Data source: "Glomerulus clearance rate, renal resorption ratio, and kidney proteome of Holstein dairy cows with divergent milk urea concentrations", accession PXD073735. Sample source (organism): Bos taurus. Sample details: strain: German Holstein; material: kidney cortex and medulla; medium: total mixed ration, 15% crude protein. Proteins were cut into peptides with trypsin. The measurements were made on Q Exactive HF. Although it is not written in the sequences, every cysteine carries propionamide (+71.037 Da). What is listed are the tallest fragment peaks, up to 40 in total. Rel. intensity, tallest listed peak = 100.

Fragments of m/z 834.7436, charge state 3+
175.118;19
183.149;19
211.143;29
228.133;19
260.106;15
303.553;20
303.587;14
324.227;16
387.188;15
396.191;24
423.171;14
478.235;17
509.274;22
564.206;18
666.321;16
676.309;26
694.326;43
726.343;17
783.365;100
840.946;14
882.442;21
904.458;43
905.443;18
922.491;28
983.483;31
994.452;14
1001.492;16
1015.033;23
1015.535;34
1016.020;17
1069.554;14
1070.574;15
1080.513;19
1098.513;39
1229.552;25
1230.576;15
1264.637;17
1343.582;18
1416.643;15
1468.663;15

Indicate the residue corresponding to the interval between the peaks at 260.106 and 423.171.
With a residue mass of 163.063, tyrosine (Y) matches the gap of 163.065.

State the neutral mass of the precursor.
Taking the proton mass 1.00728 off the m/z and then multiplying by 3 gives 2501.209 Da.

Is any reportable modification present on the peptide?
Negative.

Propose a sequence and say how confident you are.
QMYTGIPIIAANMDTVGTFEMAK
Chance of being right: 99%

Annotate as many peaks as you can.
ion	m/z
int. IP-CO	183.149
int. IP	211.143
b2	260.106
int. IPI	324.227
b3	423.171
y4	478.235
b5-NH3	564.206
b6-H2O	676.309
b6	694.326
y6	726.343
y7	783.365
y8	882.442
b8	904.458
y9	983.483
b10-H2O	1070.574
y10-H2O	1080.513
y10	1098.513
y11	1229.552
y12	1343.582
y14-NH3	1468.663

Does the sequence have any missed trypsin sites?
None.

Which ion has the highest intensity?
The ion y7 accounts for m/z 783.365: the last 7 residues (GTFEMAK), charge 1+.